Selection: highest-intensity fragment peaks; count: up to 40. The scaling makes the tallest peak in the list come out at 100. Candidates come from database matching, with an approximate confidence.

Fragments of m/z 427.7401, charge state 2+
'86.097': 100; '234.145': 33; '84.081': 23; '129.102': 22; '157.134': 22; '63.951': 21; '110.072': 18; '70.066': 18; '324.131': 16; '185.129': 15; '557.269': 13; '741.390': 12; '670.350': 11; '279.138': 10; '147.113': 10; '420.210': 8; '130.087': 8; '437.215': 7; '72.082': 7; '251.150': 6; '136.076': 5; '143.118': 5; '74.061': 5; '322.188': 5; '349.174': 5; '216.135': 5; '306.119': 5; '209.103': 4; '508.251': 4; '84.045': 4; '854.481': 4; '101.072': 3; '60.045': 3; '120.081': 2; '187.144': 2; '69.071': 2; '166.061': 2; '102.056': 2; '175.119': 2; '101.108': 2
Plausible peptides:
* IAIHADSK, 0.99
Modified residues: none
Calculated mass: 853.4658 Da
Intensity explained: 79%
Cleavages seen: 7 of 7
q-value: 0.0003
Neutral mass: 853.466 Da
Assignments: 147.113 (y1), 234.145 (y2), 349.174 (y3), 420.210 (y4), 557.269 (y5), 279.138 (y5++), 670.350 (y6), 741.390 (y7), 185.129 (b2), 129.102 (y1-H2O), 130.087 (y1-NH3), 216.135 (y2-H2O), 157.134 (a2), 209.103 (internal HA), 251.150 (internal IH), 322.188 (internal AIH), 324.131 (internal HAD), 437.215 (internal IHAD), 60.045 (immonium S), 84.081 (immonium K-NH3), 86.097 (immonium L/I), 101.108 (immonium K), 110.072 (immonium H)

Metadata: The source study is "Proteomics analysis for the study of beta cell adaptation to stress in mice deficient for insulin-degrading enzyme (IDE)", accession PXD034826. Species of origin: Mus musculus. The study asks how deficiency of insulin-degrading enzyme (IDE) affects protein homeostasis and the unfolded protein response in pancreatic beta cells. Islets from three IDE knockout and three wild-type non-obese diabetic (NOD) mice were compared by label-free proteomics, each sample injected three times. The protein sample was treated with trypsin for digestion. Instrument of acquisition: timsTOF. The software merged each recognised isotope cluster into one peak at charge 1.